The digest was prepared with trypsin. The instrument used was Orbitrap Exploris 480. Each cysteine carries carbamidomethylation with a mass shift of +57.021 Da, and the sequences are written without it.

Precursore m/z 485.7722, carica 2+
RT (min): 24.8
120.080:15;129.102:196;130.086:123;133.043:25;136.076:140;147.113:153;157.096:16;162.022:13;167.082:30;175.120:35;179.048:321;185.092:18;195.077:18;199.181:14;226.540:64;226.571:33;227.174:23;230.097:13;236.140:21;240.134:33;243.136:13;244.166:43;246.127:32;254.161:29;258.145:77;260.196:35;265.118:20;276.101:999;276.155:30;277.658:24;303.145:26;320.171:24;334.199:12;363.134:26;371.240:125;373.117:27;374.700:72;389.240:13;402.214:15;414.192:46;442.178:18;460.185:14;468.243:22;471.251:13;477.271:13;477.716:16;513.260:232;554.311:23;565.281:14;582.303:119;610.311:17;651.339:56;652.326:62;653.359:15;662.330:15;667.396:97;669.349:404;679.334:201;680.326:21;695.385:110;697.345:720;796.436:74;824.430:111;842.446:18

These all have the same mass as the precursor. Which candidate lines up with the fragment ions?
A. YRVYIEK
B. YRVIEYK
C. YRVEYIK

The answer is A, YRVYIEK.

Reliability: 95%
Peaks accounted for:
- 147.113: y(1)
- 276.155: y(2)
- 389.240: y(3)
- 320.171: b(2)
- 582.303: b(4)
- 695.385: b(5)
- 824.430: b(6)
- 129.102: y(1)-H2O
- 130.086: y(1)-NH3
- 258.145: y(2)-H2O
- 303.145: b(2)-NH3
- 402.214: b(3)-NH3
- 565.281: b(4)-NH3
- 554.311: a(4)
- 667.396: a(5)
- 796.436: a(6)
- 136.076: imm. Y